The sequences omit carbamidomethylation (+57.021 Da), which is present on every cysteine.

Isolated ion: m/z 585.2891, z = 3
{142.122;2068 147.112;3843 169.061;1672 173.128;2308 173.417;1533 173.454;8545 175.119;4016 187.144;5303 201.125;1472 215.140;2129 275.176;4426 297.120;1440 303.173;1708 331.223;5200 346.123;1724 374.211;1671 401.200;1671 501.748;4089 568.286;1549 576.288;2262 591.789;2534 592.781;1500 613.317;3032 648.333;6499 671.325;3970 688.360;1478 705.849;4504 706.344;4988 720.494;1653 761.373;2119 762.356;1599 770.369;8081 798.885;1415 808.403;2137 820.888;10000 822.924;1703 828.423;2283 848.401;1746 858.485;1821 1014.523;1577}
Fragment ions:
y1	175.119
a2	187.144
b2	215.140
y2	331.223
y8-NH3++	501.748
y9++	591.789
y5-H2O	613.317
y10++	648.333
y6-NH3	671.325
y6	688.360
y11++	705.849
y12-H2O++	761.373
y12++	770.369
y13++	820.888
Ranked matches:
1. ITEDLYW(diox)IGANDRR: 85%
Mods: dioxidation on W7
Monoisotopic mass: 1752.8431 Da
Mass error: +1.3 ppm
Matched intensity: 51%
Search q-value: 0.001
From protein: Metallo-beta-lactamase domain protein (HMPREF0397_1186, D5RDA1)
Location: 7-20
Measured neutral mass: 1752.845 Da

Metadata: Species of origin: Fusobacterium nucleatum subsp. nucleatum ATCC 23726. Conditions of this sample: strain: ATCC 23726. Enzymatic digestion was performed using trypsin. MS instrument: Orbitrap Fusion | fragmentation: HCD.